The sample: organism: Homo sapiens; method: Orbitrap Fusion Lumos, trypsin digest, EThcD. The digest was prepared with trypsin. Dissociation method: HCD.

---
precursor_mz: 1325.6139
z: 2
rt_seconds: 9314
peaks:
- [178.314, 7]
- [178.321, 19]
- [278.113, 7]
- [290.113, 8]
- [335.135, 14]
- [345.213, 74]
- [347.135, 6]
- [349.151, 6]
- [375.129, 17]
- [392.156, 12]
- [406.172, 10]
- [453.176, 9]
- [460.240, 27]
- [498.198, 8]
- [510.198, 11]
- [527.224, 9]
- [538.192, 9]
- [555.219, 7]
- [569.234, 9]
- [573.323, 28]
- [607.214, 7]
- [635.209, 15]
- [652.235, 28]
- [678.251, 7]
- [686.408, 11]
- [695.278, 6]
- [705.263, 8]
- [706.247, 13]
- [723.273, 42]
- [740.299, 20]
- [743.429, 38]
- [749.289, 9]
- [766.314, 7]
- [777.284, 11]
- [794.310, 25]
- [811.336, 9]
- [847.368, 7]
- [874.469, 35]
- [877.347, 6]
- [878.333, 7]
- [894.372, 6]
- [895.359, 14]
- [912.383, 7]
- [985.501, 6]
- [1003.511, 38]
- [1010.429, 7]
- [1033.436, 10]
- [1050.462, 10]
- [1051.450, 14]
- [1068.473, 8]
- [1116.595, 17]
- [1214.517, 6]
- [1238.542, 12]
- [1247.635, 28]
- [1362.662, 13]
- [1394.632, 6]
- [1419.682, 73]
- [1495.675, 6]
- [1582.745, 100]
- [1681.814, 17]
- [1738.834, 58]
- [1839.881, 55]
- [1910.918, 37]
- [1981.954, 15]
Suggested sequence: GNYGYNAATGVYGDMIEMGILDPTK
Estimated confidence: almost certain, 99%
Modifications: none
Calculated mass: 2649.2091 Da
Share of listed intensity explained: 82%
Bonds covered: 20 of 24
Annotation: y14+ 1582.745, y3+ 345.213, y13+ 1419.682, y16+ 1738.834, y17+ 1839.881, b7-NH3+ 723.273, y7+ 743.429, y9+ 1003.511, y18+ 1910.918, y8+ 874.469, y11+ 1247.635, b6-NH3+ 652.235, y5+ 573.323, y4+ 460.240, b8-NH3+ 794.310, b7+ 740.299, y10+ 1116.595, y15+ 1681.814, b4-NH3+ 375.129, y19+ 1981.954, b3+ 335.135, b9-NH3+ 895.359, b11-NH3+ 1051.450, y12+ 1362.662, b4+ 392.156, y6+ 686.408, internal GYNA 406.172, b11-H2O+ 1050.462, b5-NH3+ 538.192, a5+ 527.224, b8+ 811.336, internal NYGY 498.198, b11+ 1068.473, b5+ 555.219, b9+ 912.383, internal NY 278.113, b9-H2O+ 894.372, y9-H2O+ 985.501, internal YNA 349.151, b12-NH3+ 1214.517